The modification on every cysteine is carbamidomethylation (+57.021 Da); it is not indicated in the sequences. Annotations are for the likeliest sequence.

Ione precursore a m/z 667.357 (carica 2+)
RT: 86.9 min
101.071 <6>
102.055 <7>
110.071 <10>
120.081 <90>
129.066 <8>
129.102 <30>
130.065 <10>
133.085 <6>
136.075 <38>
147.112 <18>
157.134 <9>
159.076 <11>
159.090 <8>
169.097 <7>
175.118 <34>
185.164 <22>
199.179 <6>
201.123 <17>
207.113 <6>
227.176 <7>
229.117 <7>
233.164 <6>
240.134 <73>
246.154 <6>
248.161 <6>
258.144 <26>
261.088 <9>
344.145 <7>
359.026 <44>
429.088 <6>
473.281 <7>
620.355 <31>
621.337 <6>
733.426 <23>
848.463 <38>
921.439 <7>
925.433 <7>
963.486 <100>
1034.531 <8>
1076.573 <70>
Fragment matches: 175.118 is y1, 246.154 is y2, 473.281 is y4, 620.355 is y5, 733.426 is y6, 848.463 is y7, 963.486 is y8, 1076.573 is y9, 159.076 is b2, 258.144 is b3, 240.134 is b3-18, 201.123 is internal ID-28, 229.117 is internal ID, 344.145 is internal IDD, 120.081 is immonium F
Candidate peptides: {"ASVIDDLFNLAR": "99%"}
Elemental formula: C59H96N16O19 | Calculated monoisotopic mass: 1332.7038 Da | Share of listed intensity explained: 65% | Cleavages seen: 9 of 11 | Neutral mass: 1332.699 Da | Order taken from the database: A1-S2, N9-L10

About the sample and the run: The sample derives from Nasonia vitripennis. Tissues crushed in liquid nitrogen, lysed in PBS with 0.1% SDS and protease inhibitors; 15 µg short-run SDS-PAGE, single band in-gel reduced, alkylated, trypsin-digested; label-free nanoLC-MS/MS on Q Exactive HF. The protein sample was treated with trypsin for digestion. Data acquired on Q Exactive HF.